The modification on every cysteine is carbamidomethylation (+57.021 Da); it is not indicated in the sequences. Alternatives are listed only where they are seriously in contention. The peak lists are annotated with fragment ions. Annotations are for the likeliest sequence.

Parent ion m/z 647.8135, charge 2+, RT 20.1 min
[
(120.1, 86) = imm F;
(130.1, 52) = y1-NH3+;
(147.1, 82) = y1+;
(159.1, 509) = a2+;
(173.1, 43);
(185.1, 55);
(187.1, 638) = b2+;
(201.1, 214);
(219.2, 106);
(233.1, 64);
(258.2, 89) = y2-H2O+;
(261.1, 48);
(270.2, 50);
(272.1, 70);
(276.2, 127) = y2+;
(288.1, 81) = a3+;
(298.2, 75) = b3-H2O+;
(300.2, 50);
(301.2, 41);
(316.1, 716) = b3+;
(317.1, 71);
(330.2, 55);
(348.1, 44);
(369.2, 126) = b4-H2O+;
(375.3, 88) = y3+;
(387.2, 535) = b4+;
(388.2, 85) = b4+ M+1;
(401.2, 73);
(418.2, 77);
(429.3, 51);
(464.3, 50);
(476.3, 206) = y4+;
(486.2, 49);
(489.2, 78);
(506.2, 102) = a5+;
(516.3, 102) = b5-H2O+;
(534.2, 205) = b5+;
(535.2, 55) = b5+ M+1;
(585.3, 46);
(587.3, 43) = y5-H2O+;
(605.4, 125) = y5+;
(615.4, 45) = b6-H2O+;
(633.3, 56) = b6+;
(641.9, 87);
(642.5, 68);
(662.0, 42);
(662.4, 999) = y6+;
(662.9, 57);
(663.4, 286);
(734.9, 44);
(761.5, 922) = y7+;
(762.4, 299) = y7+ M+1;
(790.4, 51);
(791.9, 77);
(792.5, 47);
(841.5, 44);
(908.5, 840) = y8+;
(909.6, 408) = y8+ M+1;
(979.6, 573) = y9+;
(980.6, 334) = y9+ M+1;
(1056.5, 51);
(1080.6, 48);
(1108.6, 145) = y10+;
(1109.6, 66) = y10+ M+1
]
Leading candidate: DAEAFVGETVEK (0.99)
Formula: C56H87N13O22 | Calculated monoisotopic mass: 1293.6089 Da | Precursor mass error: +2.8 ppm | Share of listed intensity explained: 80% | Bonds covered: 10 of 11 | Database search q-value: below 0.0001 | Protein match: Chaperone protein DnaK (dnaK, A9A135) | Species: Nitrosopumilus maritimus | Order not fixed by the main ion series: D1-A2

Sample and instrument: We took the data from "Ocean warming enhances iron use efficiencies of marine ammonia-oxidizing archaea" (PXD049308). Origin (species): Nitrosopumilus maritimus SCM1. The sample: strain: SCM1; material: whole cells; medium: trace metal clean medium with 1 mM ammonia. Digestion of the proteins employed trypsin. These spectra were measured on Orbitrap Fusion. Fragment m/z values are accurate only to about 0.5.